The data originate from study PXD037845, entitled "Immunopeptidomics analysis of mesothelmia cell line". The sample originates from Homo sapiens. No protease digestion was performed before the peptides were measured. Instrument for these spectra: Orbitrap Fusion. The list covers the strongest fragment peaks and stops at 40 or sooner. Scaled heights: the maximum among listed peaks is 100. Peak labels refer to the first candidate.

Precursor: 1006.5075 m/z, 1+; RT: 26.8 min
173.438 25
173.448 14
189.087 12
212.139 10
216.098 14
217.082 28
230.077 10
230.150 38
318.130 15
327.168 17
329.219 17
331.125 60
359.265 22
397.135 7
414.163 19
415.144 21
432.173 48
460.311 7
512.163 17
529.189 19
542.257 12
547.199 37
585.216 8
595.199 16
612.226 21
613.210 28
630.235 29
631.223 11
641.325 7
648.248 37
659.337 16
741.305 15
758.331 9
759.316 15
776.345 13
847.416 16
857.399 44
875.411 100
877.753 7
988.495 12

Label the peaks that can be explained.
y3 +KVL (359.27); y4 +T (460.31); b2 +SE (217.08); b3 +T (318.13); b4 +N (432.17); b5 +D (547.20); b6 +T (648.25); b7 +K (776.35); b8 +V (875.41); b4-H2O (414.16); b4-NH3 (415.14); b5-H2O (529.19); b6-H2O (630.24); b6-NH3 (631.22); b7-H2O (758.33); b7-NH3 (759.32); b8-H2O (857.40); a2 (189.09); a8 (847.42); precursor-H2O (988.50); internal TK-H2O (212.14); internal TN (216.10); internal ND (230.08); internal TK (230.15); internal TKV (329.22); internal TND (331.13)

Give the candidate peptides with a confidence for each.
SETNDTKVL
Conf.: very strong
Could also be: none found

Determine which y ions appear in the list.
y3 and y4.